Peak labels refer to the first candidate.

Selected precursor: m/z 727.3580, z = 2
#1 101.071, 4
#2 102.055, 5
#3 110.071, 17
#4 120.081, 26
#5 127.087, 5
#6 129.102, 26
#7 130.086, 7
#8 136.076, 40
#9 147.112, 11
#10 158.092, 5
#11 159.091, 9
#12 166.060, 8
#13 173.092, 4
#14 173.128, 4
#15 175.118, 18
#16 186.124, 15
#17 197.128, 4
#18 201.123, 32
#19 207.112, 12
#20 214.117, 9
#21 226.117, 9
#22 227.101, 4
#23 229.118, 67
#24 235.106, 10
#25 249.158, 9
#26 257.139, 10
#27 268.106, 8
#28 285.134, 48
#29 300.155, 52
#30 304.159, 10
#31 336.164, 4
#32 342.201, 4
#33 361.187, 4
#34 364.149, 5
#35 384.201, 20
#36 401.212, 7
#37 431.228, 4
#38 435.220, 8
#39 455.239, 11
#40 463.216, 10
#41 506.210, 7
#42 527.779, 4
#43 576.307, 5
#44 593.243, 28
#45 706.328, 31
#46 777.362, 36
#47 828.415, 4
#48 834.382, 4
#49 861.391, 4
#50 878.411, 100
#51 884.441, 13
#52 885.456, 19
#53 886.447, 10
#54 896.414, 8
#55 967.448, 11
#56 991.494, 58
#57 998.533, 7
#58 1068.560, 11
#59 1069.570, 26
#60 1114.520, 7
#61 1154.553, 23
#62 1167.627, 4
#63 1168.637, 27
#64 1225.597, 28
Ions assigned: 175.12 y1 +R | 506.21 y4 +NGC(cam) | 593.24 y5 +S | 706.33 y6 +L | 777.36 y7 +A | 878.41 y8 +T | 991.49 y9 +I | 1154.55 y10 +Y | 1225.60 y11 +A | 229.12 b2 +VE | 300.16 b3 +A | 463.22 b4 +Y | 576.31 b5 +I | 158.09 y1-NH3 | 861.39 y8-NH3 | 201.12 a2 | 435.22 a4 | 173.09 int TA | 207.11 int AY-CO | 235.11 int AY | 364.15 int EAY | 102.06 imm. E | 136.08 imm. Y
Best candidate: VEAYITALSNGC(cam)R
Confidence in the match: very strong
Mods: carbamidomethylation on C12; Elemental formula: C61H100N18O21S; Error: -1.1 ppm; Intensity explained: 56%; Observed mass: 1452.701 Da; Order taken from the database: V1-E2, N10-C12

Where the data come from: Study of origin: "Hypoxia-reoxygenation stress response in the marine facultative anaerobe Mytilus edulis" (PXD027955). The sample was sourced from Mytilus edulis. Conditions of this sample: material: digestive gland mitochondria; extract: phosphoprotein enrichment; treatment: normoxic control. Peptides were generated by digestion with trypsin. Measurements were performed with Q Exactive as the instrument.